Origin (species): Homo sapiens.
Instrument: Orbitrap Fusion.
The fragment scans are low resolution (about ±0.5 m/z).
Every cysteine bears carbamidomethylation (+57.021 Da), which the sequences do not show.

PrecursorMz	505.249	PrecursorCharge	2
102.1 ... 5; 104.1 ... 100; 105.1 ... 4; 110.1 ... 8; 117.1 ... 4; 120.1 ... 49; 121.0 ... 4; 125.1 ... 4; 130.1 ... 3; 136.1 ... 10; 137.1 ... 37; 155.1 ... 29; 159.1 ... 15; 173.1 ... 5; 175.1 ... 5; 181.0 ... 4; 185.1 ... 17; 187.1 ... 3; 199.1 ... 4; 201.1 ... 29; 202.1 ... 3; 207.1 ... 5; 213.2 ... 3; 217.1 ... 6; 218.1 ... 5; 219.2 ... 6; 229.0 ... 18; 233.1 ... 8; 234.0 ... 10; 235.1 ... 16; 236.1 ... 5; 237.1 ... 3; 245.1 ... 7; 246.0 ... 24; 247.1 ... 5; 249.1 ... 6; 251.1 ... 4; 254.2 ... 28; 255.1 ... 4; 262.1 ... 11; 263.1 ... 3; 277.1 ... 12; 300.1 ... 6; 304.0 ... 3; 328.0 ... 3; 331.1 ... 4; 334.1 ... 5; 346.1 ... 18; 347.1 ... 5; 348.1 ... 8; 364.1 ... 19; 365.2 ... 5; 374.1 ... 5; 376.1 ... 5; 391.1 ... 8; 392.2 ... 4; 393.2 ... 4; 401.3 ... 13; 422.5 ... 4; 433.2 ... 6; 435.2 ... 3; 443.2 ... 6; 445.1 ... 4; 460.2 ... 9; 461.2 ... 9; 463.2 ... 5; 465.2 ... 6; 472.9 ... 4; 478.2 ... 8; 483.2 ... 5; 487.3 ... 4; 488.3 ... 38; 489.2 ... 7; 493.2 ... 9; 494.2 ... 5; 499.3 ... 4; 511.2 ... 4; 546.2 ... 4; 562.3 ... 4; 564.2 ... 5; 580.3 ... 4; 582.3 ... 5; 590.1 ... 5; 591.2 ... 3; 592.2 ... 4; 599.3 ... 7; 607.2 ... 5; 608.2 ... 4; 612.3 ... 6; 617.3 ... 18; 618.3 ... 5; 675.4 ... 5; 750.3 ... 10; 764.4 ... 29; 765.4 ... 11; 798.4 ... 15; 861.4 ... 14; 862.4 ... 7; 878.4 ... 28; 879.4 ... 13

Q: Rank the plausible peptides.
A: MNFESFVK[Label:13C(6)15N(2)] [0.99]

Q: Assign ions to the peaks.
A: {"Imm-F": 120.1, "y1-H2O": 137.1, "y1": 155.1, "b2-NH3": 229.0, "b2": 246.0, "y2": 254.2, "b3-NH3": 376.1, "b3": 393.2, "y3": 401.3, "y4": 488.3, "y4 M+1": 489.2, "b5-NH3": 592.2, "y5-H2O": 599.3, "y5": 617.3, "y5 M+1": 618.3, "y6": 764.4, "y6 M+1": 765.4, "y7-NH3": 861.4, "y7-NH3 M+1": 862.4, "y7": 878.4, "y7 M+1": 879.4}

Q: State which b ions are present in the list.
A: b2 and b3.

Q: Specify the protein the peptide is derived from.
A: DNA mismatch repair protein Msh2 (MSH2, P43246), residues 83 to 90.